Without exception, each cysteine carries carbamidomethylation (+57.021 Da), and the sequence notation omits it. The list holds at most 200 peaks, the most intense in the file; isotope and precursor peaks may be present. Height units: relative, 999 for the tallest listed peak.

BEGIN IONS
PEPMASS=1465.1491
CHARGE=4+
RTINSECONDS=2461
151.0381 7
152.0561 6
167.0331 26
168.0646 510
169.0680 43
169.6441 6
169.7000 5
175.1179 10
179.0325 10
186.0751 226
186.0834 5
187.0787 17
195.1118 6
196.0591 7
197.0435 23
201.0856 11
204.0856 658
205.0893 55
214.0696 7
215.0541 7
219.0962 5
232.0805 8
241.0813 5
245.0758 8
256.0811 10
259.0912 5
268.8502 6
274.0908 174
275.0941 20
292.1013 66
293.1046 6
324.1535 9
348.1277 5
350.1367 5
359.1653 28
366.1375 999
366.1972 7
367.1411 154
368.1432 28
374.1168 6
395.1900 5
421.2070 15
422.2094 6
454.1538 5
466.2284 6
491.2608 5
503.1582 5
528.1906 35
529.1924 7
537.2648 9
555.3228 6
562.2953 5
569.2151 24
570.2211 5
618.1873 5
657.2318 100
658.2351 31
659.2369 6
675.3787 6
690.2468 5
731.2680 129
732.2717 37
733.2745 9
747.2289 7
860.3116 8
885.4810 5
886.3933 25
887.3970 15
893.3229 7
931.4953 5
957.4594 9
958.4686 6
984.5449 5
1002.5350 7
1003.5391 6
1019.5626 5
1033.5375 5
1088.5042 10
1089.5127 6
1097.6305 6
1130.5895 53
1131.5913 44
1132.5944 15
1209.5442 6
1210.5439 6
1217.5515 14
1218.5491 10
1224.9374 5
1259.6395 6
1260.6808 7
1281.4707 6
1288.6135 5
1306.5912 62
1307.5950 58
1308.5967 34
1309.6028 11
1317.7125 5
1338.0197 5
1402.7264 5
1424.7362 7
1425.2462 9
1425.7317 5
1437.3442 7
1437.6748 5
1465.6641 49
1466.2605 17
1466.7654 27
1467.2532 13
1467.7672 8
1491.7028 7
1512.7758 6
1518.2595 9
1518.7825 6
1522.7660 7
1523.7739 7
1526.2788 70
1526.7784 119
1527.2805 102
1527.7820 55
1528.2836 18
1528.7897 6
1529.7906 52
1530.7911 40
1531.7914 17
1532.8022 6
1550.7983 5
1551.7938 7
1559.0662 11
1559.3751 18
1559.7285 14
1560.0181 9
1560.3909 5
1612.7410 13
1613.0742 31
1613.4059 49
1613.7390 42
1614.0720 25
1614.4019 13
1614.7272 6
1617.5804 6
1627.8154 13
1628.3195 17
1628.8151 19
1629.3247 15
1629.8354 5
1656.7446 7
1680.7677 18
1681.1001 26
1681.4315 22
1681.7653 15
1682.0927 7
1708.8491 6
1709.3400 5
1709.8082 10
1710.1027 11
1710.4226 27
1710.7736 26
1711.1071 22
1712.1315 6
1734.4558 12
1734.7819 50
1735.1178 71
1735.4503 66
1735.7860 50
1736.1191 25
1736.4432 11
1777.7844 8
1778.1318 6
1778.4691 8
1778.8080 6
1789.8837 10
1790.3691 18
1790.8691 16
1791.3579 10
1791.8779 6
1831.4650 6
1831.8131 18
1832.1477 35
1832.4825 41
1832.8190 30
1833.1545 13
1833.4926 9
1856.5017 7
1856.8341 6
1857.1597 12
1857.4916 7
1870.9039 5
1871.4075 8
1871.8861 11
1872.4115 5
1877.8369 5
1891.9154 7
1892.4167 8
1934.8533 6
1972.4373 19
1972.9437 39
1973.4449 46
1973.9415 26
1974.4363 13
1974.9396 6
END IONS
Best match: not identified

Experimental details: Digestion enzyme: trypsin. Acquired with HCD fragmentation.